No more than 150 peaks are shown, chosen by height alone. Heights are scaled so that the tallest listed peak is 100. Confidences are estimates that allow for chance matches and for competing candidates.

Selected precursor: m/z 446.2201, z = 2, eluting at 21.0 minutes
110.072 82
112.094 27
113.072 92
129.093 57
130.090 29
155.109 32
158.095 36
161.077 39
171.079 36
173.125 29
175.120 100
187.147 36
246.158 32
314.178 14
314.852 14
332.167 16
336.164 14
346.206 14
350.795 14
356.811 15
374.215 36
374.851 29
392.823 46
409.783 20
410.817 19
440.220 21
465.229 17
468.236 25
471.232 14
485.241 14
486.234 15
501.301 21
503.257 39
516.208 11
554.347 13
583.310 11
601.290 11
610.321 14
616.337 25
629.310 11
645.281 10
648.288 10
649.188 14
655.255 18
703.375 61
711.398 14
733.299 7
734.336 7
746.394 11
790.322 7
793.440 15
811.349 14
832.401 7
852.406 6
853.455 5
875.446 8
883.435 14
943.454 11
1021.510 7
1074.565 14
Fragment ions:
175.120 → y_1
246.158 → y_2
374.215 → y_3
503.257 → y_4
616.337 → y_5
703.375 → y_6
158.095 → y_1-NH3
485.241 → y_4-H2O
486.234 → y_4-NH3
161.077 → a_2
332.167 → MSL internal
Candidate: GMSLEQAR
Certainty: firm
Modifications: none
Formula: C35H62N12O13S
Calculated monoisotopic mass: 890.4280 Da
Precursor error: -2.6 ppm
Matched intensity: 29%
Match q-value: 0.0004
Protein: Predicted dithiol-disulfide isomerase involved in polyketide biosynthesis (Cgl2567, Q8NMK6)
Protein's organism: Corynebacterium glutamicum
Residues the ladder does not order: G1-M2

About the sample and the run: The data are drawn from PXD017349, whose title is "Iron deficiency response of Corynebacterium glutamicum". In terms of species, the sample is from Corynebacterium glutamicum ATCC 13032. The sample: strain: ATCC 13032; genotype: wild type; material: cells; medium: glucose minimal medium; time: late exponential phase; treatment: regular iron; dose: 36 µM iron. Proteolysis was carried out with trypsin. The data come from TripleTOF 6600.